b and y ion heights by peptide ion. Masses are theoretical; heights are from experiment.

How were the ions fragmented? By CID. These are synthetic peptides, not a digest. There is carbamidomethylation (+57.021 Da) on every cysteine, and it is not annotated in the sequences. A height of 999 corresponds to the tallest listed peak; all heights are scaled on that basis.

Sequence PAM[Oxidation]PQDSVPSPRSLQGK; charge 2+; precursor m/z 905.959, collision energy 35
316.133; 137 (b3) | 332.193; 12 (y3) | 413.185; 12 (b4) |
445.277; 9 (y4) | 485.277; 19 (y9++) | 532.309; 25 (y5) |
541.244; 63 (b5) | 578.328; 4 (y11++) | 640.309; 18 (b12++) |
656.271; 406 (b6) | 688.410; 32 (y6) | 740.367; 33 (b14++) |
743.303; 29 (b7) | 748.397; 321 (y14++) | 785.463; 155 (y7) |
804.396; 105 (b15++) | 821.914; 204 (y15++) | 832.907; 54 (b16++) |
842.371; 353 (b8) | 857.433; 55 (y16++) | 872.495; 70 (y8) |
939.424; 17 (b9) | 969.548; 999 (y9) | 1026.456; 37 (b10) |
1068.616; 78 (y10) | 1123.509; 3 (b11) | 1155.648; 676 (y11) |
1270.675; 68 (y12) | 1279.610; 30 (b12) | 1366.642; 10 (b13) |
1398.734; 11 (y13) | 1479.726; 36 (b14) | 1495.786; 367 (y14) |
1607.785; 10 (b15) | 1664.806; 11 (b16)

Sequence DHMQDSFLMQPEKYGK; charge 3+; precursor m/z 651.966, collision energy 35
204.134; 5 (y2) | 248.150; 4 (y4++) | 253.093; 126 (b2) |
256.600; 1 (b4++) | 314.113; 1 (b5++) | 357.629; 5 (b6++) |
361.198; 78 (y6++) | 367.198; 39 (y3) | 384.134; 48 (b3) |
425.227; 7 (y7++) | 431.163; 16 (b7++) | 487.705; 36 (b8++) |
490.747; 46 (y8++) | 495.293; 60 (y4) | 512.192; 24 (b4) |
547.289; 60 (y9++) | 553.226; 29 (b9++) | 617.255; 49 (b10++) |
620.823; 25 (y10++) | 624.335; 97 (y5) | 627.219; 60 (b5) |
664.339; 59 (y11++) | 714.251; 36 (b6) | 721.388; 782 (y6) |
730.303; 9 (b12++) | 785.882; 224 (y13++) | 849.446; 90 (y7) |
851.402; 999 (y14++) | 861.320; 172 (b7) | 875.882; 13 (b14++) |
904.393; 58 (b15++) | 919.932; 4 (y15++) | 974.404; 296 (b8) |
980.487; 130 (y8) | 1093.571; 20 (y9) | 1105.444; 74 (b9) |
1233.503; 52 (b10) | 1240.639; 3 (y10) | 1327.672; 2 (y11) |
1330.555; 1 (b11) | 1442.698; 2 (y12) | 1459.598; 1 (b12) |
1570.757; 1 (y13) | 1587.693; 1 (b13)

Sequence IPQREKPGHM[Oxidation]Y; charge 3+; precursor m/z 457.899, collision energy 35
182.081; 17 (y1) | 211.144; 19 (b2) | 248.156; 3 (b4++) |
310.628; 119 (y5++) | 329.117; 121 (y2) | 339.203; 8 (b3) |
374.676; 14 (y6++) | 376.724; 263 (b6++) | 425.251; 7 (b7++) |
439.197; 16 (y7++) | 466.175; 96 (y3) | 495.304; 3 (b4) |
517.248; 12 (y8++) | 522.291; 377 (b9++) | 523.197; 143 (y4) |
581.277; 159 (y9++) | 595.809; 74 (b10++) | 620.250; 238 (y5) |
624.346; 14 (b5) | 629.803; 999 (y10++) | 748.345; 3 (y6) |
752.441; 40 (b6) | 877.387; 1 (y7) | 906.516; 1 (b8) |
1033.488; 1 (y8)